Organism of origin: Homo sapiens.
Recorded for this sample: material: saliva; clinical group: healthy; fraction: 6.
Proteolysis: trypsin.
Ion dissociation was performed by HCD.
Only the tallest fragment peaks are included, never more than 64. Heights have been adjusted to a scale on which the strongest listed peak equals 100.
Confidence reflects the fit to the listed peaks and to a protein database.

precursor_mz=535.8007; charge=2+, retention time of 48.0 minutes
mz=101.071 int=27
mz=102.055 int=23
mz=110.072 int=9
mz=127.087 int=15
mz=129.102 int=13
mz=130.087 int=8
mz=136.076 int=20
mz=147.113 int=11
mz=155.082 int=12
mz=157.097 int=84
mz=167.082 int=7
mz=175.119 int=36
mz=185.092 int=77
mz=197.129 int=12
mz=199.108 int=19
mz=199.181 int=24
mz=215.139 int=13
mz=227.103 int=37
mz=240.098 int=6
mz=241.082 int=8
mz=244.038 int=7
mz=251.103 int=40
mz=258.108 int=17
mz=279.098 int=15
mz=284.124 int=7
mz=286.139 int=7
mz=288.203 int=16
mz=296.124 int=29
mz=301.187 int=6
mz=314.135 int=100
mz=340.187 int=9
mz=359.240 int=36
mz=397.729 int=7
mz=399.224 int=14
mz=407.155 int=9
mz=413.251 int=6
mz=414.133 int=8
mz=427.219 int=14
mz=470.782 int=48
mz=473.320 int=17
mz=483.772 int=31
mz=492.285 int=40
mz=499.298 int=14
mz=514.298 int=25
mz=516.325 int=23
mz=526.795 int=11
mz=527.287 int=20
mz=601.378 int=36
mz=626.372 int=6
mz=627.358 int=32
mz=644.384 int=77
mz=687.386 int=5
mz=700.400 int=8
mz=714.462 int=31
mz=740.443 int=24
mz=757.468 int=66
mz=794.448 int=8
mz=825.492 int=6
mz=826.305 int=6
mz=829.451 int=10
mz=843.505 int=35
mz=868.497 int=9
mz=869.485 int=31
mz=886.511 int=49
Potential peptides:
* SPEIQR[Deamidated]ALR (very high, 99%)
Modifications: citrullination on R6
Theoretical neutral mass: 1069.5880 Da
Error: -1.1 ppm
Explained intensity: 65%
Source protein: Large ribosomal subunit protein uL4 (RPL4, P36578)
Position in protein: 295-303
Observed mass: 1069.587 Da
Residues whose order the peaks leave open: none
Peaks accounted for:
101.071: imm(Q)
102.055: imm(E)
157.097: a2
167.082: b2-H2O
175.119: y1
185.092: b2
199.108: internal-PE-CO
227.103: internal-PE
286.139: a3
288.203: y2
296.124: b3-H2O
314.135: b3
340.187: internal-PEI
359.240: y3
399.224: a4
427.219: b4
483.772: y8-NH3²⁺
492.285: y8²⁺
499.298: y4-NH3
516.325: y4
526.795: p-H2O²⁺
527.287: p-NH3²⁺
627.358: y5-NH3
644.384: y5
740.443: y6-NH3
757.468: y6
868.497: y7-H2O
869.485: y7-NH3
886.511: y7